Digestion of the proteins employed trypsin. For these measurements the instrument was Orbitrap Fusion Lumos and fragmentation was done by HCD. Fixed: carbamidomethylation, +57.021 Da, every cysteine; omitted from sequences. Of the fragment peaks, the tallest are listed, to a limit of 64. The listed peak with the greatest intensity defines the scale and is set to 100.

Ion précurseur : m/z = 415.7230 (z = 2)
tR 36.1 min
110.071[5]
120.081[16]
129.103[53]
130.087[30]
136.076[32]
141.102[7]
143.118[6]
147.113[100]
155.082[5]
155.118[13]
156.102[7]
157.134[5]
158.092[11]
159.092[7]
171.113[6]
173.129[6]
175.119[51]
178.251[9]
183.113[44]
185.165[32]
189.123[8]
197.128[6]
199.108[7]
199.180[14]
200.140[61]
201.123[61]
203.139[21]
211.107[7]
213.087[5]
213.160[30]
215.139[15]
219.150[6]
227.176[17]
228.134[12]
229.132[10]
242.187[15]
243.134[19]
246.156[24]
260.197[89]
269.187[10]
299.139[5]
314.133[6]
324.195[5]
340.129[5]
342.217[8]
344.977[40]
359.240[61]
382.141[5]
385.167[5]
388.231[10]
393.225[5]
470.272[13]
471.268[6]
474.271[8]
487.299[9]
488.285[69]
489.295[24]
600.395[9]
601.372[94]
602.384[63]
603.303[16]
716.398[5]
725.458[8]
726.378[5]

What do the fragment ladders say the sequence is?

Precursor: m/z 415.7230; charge: 2+; neutral mass: 829.431 Da.

y series, read from the C-terminus, starting from water plus a proton (19.018):
y1 175.119: +156.101 = R
y2 246.156: +71.037 = A
y3 359.240: +113.084 = L/I
y4 474.271: +115.031 = D
y6 716.398: +242.127 = a gap, perhaps E + L/I, or K + N
Difference between MH+ and the last y ion: 114.04 = N

Partial sequence: N[242.127 Da]DLAR. Each L may be isoleucine.

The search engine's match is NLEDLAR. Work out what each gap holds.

LE accounts for the 242.127 gap (calc. 242.127).
Peptide mass: 829.429 Da (calculated).

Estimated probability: 99%
Labelled peaks: y1 at 175.119; y2 at 246.156; y3 at 359.240; y4 at 474.271; y6 at 716.398; b2 at 228.134; y1-17 at 158.092; y2-17 at 229.132; y3-17 at 342.217; b2-17 at 211.107; a2 at 200.140